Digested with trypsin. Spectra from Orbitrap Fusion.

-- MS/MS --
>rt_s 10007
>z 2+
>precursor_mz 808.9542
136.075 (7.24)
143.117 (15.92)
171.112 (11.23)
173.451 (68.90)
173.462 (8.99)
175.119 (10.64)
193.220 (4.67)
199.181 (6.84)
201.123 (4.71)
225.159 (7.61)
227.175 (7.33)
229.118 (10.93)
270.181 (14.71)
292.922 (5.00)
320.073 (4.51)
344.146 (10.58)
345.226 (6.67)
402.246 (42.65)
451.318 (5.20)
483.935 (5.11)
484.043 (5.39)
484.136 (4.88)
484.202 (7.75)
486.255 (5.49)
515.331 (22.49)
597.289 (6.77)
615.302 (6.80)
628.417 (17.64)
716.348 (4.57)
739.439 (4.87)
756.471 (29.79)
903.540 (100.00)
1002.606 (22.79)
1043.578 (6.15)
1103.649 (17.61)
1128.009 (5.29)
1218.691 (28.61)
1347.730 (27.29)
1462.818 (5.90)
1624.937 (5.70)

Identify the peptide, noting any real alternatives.
1) GLVEDTVFQLLGGLR: 0.99

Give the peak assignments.
175.119 y1, 345.226 y3, 402.246 y4, 515.331 y5, 628.417 y6, 756.471 y7, 903.540 y8, 1002.606 y9, 1103.649 y10, 1218.691 y11, 1347.730 y12, 171.112 b2, 270.181 b3, 615.302 b6, 739.439 y7-NH3, 597.289 b6-H2O, 143.117 a2, 199.181 int. LL-CO, 201.123 int. TV, 227.175 int. LL, 229.118 int. VE, 344.146 int. VED

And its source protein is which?
Inosine-5'-monophosphate dehydrogenase (guaB, A0A3E2VQU0, Enterocloster citroniae), residues 421 to 435.

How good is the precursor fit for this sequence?
A theoretical m/z of 808.9540 puts the error at +0.3 ppm.

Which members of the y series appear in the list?
y1, y3, y4, y5, y6, y7, y8, y9, y10, y11 and y12.